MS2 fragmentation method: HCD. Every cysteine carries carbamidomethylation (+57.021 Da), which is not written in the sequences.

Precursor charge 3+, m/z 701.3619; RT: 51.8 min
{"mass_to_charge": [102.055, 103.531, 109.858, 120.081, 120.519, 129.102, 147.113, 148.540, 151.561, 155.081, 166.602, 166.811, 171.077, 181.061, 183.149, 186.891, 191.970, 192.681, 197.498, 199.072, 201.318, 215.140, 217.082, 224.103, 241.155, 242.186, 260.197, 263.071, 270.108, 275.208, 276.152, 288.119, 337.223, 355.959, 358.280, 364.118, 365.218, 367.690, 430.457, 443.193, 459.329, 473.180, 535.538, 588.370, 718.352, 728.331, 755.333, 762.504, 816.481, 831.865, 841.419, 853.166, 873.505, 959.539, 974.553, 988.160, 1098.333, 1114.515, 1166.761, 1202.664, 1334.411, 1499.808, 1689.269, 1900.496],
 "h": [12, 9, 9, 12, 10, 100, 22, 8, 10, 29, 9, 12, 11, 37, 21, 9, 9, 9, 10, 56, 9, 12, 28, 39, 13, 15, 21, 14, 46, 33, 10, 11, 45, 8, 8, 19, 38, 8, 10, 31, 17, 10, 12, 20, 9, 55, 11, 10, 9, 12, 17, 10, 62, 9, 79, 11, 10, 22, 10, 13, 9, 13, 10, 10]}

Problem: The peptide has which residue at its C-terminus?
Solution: Lysine (K).

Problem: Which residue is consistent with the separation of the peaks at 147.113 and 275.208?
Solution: The match is lysine (K): gap 128.095, residue mass 128.095.

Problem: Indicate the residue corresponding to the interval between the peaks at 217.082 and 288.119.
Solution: The spacing comes out at 71.037. That corresponds to alanine (A), residue mass 71.037.

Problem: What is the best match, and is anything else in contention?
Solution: ESAPGPITM[+15.9949]DLTGDLEALKK
Estimated probability: 99%

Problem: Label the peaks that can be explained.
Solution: 129.102 = y1-H2O; 974.553 = y9; 873.505 = y8; 199.072 = b2-H2O; 270.108 = b3-H2O; 365.218 = internal-PGPI; 275.208 = y2; 217.082 = b2; 147.113 = y1; 588.370 = y5; 364.118 = internal-TM[+15.9949]D; 459.329 = y4; 1202.664 = y11; 102.055 = a1; 288.119 = b3; 816.481 = y7

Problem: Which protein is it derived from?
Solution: Rho GDP-dissociation inhibitor 2 (ARHGDIB, P52566), residues 77 to 96.

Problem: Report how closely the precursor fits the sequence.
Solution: The calculated value is m/z 701.3610, and the resulting error is +1.2 ppm.

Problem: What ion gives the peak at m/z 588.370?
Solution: That's y5 at m/z 588.370, in other words the last 5 residues (EALKK), charge 1+.